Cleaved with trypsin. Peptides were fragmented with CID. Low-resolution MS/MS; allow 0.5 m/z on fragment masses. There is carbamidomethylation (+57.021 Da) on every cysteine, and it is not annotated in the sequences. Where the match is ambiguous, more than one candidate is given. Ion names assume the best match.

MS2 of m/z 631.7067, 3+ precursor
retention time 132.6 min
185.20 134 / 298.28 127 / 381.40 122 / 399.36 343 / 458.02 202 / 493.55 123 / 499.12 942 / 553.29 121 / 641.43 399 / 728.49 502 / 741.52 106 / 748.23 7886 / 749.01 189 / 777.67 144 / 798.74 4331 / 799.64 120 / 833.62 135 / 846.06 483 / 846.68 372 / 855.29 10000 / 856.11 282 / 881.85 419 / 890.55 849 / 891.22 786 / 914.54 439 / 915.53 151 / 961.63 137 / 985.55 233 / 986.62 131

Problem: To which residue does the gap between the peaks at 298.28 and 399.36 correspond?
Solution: For a gap of 101.08, the match is threonine (T), with residue mass 101.05.

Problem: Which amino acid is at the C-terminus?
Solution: That is lysine (K).

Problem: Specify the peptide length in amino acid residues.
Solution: 17 residues long.

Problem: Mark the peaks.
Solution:
mz,ion
641.43,y5
728.49,y6
914.54,y7
458.02,y7²⁺
985.55,y8
748.23,y13²⁺
499.12,y13³⁺
798.74,y14²⁺
855.29,y15²⁺
890.55,y16²⁺
185.20,b2
298.28,b3
399.36,b4
846.06,y15-H2O²⁺
915.53,y7+i
986.62,y8+i

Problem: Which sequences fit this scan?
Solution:
#1 LALTPVLSLAWSPFLHK, probability 99%

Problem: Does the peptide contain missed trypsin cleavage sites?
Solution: None present.